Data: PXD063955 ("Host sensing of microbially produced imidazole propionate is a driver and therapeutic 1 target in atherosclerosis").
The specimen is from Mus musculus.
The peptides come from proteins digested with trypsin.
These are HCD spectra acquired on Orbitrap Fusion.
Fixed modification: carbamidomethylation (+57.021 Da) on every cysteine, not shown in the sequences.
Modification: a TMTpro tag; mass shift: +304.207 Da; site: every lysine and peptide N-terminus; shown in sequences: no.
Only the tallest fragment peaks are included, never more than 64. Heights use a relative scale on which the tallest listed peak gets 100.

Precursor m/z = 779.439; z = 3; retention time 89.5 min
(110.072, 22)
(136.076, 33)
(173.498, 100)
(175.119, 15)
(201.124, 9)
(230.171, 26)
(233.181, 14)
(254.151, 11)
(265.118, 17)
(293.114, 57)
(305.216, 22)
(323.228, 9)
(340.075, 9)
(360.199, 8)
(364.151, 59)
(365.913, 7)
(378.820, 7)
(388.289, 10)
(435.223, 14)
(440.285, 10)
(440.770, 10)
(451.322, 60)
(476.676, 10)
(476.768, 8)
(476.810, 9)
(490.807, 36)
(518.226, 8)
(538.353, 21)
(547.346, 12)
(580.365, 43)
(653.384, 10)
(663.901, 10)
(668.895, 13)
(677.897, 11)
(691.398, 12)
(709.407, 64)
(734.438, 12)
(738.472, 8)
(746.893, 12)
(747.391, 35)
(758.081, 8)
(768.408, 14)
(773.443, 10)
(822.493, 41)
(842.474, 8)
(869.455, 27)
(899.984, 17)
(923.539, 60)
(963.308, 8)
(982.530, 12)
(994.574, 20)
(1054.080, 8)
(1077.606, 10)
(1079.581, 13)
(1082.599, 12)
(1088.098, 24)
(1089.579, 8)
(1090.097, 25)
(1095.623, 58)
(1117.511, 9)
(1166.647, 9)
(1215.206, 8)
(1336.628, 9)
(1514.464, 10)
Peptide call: KQDLSSSLTDDSK (99%)
Modifications: only the fixed ones
Chemical formula: C81[13C]21H173N19[15N]6O35
Monoisotopic mass: 2335.3053 Da
Bond coverage: 8 of 12
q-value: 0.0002
Species: Mus musculus
Stretches of unproven order: K1-D3
Peak assignments: 451.32 (y1) | 538.35 (y2) | 653.38 (y3) | 768.41 (y4) | 869.46 (y5) | 435.22 (y5++) | 982.53 (y6) | 490.81 (b3++) | 547.35 (b4++) | 677.90 (b7++) | 734.44 (b8++) | 842.47 (b10++) | 899.98 (b11++) | 668.90 (b7-H2O++) | 773.44 (precursor-H2O+++) | 305.22 (cleaved tag)